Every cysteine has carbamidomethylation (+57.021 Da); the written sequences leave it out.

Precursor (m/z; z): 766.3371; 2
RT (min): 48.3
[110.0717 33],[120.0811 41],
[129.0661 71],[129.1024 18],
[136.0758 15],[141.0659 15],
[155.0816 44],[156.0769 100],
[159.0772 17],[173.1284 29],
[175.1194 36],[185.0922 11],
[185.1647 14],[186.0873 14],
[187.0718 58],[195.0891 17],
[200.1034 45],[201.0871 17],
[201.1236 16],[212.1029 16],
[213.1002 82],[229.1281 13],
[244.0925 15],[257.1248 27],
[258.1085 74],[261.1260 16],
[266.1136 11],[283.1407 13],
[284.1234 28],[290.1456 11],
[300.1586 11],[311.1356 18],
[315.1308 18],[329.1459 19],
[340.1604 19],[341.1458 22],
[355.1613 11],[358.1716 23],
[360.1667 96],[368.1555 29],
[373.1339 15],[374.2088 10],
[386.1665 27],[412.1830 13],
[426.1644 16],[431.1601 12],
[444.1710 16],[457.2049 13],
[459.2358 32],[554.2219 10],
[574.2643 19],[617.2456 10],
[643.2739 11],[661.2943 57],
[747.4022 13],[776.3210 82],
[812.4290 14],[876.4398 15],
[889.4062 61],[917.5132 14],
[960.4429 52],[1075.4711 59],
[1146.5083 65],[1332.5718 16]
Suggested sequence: GAAGEADALDSDVFGH (0.99)
Calculated mass: 1530.6587 Da | Error: +0.6 ppm | Cleavages seen: 14 of 15 | Organism: Frankia alni | Neutral mass: 1530.660 Da | Residues whose order the peaks leave open: G1-A2
Peak labels: {"110.0717": "immonium H", "120.0811": "immonium F", "129.0661": "b(2)", "156.0769": "y(1)", "159.0772": "int(GE-CO)", "187.0718": "int(GE)", "195.0891": "y(2)-H2O", "200.1034": "b(3)", "201.0871": "int(EA)", "213.1002": "y(2)", "229.1281": "a(4)", "257.1248": "b(4)", "258.1085": "int(AGE)", "300.1586": "int(DAL)", "329.1459": "int(AAGE)", "358.1716": "a(5)", "360.1667": "y(3)", "368.1555": "b(5)-H2O", "373.1339": "int(GEAD)", "386.1665": "b(5)", "457.2049": "b(6)", "459.2358": "y(4)", "554.2219": "b(7)-H2O", "574.2643": "y(5)", "643.2739": "b(8)", "661.2943": "y(6)", "776.3210": "y(7)", "889.4062": "y(8)", "960.4429": "y(9)", "1075.4711": "y(10)", "1146.5083": "y(11)", "1332.5718": "y(13)"}

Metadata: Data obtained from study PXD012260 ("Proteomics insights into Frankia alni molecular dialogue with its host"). The analysed material came from Frankia alni ACN14a. The sample: strain: ACN14a. The enzyme used for digestion was trypsin. The instrument was Q Exactive.